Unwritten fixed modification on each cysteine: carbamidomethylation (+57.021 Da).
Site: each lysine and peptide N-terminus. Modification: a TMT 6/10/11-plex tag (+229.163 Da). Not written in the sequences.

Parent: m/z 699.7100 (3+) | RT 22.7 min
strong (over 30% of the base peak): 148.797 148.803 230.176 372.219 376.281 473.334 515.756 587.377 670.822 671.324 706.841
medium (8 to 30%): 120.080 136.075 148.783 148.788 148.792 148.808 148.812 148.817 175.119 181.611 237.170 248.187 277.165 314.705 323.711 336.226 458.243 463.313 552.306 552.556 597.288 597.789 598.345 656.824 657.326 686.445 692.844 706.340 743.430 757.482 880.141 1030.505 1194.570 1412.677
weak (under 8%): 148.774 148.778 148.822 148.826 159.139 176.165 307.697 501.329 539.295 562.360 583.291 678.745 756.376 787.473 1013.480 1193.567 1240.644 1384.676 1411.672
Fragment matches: [(376.281, "y1 +K"), (473.334, "y2 +P"), (237.170, "y2^2+"), (587.377, "y3 +N"), (686.445, "y4 +V"), (757.482, "y5 +A"), (314.705, "b3^2+ +RLE"), (743.430, "b4 +N[Deamidated]"), (372.219, "b4^2+"), (458.243, "b6^2+ +GD"), (1030.505, "b7 +D"), (515.756, "b7^2+"), (1193.567, "b8 +Y"), (597.288, "b8^2+"), (670.822, "b9^2+ +F"), (1411.672, "b10 +A"), (706.340, "b10^2+"), (1013.480, "b7-17"), (120.080, "Imm-F"), (136.075, "Imm-Y"), (597.789, "b8^2+ isotope"), (671.324, "b9^2+ isotope"), (706.841, "b10^2+ isotope"), (1194.570, "b8 isotope"), (1412.677, "b10 isotope")]
Best candidate: RLEN[Deamidated]GDDYFAVNPK
Certainty: 99%
Calculated mass: 2096.0944 Da; Share of listed intensity explained: 58%; Bonds covered: 10 of 13; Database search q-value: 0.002; Protein: Glutathione S-transferase GstA (gstA, P0A9D3); Residues: 36-49; Neutral mass: 2096.108 Da

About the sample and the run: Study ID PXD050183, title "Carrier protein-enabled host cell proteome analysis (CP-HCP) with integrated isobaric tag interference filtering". The sample derives from Escherichia coli. Conditions of this sample: strain: DH5-alpha; material: cell lysate digest; medium: LB broth. For digestion, trypsin was used. Precursors were fragmented using HCD; instrument: Orbitrap Fusion.